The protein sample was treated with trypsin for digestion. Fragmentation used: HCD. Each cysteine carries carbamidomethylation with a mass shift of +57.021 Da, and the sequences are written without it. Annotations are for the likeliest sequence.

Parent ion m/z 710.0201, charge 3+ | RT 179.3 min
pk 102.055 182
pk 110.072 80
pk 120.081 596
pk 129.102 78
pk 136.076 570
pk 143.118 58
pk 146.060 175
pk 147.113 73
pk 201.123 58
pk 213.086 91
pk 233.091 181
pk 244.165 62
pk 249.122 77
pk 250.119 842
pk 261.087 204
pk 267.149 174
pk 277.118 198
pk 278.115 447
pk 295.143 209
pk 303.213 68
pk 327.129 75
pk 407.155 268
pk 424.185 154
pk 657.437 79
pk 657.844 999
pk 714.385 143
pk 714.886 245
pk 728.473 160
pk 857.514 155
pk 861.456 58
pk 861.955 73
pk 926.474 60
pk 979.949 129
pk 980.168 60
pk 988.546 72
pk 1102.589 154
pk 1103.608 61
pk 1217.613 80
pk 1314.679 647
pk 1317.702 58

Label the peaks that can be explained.
ion	m/z
y1	147.113
y2	303.213
y5	657.437
y6	728.473
y7	857.514
y8	988.546
y9	1102.589
y10	1217.613
y11	1314.679
y11^2	657.844
y12^2	714.385
y14^2	861.456
b2	278.115
b3	407.155
y1-H2O	129.102
b2-NH3	261.087
a2	250.119
internal-PD	213.086
internal-EF-CO	249.122
internal-FF-CO	267.149
internal-EF	277.118
internal-FF	295.143
internal-PDN	327.129
internal-EFF	424.185
imm E	102.055
imm F	120.081
imm Y	136.076
y12^2+i	714.886
y14^2+i	861.955

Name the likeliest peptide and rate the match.
NYEFFLPDNMEALQIRK
Conf.: 99%

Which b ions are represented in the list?
b2 and b3.

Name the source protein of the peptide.
6-phosphofructo-2-kinase/fructose-2,6-bisphosphatase 1 (PFKFB1, P16118), residues 90 to 106.

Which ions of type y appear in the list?
y1, y2, y5, y6, y7, y8, y9, y10, y11, y12 and y14.

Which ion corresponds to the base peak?
m/z: 657.844 | Ion: y11^2 | Description: the last 11 residues (PDNMEALQIRK), charge 2+